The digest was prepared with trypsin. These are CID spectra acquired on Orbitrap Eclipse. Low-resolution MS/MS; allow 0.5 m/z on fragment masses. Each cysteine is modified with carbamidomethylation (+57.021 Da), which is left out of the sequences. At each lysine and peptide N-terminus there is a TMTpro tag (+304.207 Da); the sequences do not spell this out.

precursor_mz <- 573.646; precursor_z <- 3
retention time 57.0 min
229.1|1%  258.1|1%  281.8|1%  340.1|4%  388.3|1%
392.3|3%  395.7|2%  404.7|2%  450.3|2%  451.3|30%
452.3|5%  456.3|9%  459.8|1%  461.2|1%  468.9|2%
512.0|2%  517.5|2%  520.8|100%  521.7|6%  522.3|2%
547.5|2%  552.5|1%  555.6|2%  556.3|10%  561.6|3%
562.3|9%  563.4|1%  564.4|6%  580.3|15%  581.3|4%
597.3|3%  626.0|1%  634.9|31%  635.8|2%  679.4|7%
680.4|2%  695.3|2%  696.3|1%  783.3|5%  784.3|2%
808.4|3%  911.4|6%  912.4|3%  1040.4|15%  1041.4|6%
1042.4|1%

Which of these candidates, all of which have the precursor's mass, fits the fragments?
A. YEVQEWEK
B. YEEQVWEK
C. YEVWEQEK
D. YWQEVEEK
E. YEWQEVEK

It is E, YEWQEVEK.

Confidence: 99%
Identified fragments: 451.3 (y1) | 580.3 (y2) | 679.4 (y3) | 340.1 (y3 2+) | 808.4 (y4) | 404.7 (y4 2+) | 468.9 (y5 2+) | 597.3 (b2) | 783.3 (b3) | 911.4 (b4) | 456.3 (b4 2+) | 1040.4 (b5) | 520.8 (b5 2+) | 634.9 (b7 2+) | 452.3 (y1 isotope) | 581.3 (y2 isotope) | 680.4 (y3 isotope) | 784.3 (b3 isotope) | 912.4 (b4 isotope) | 1041.4 (b5 isotope)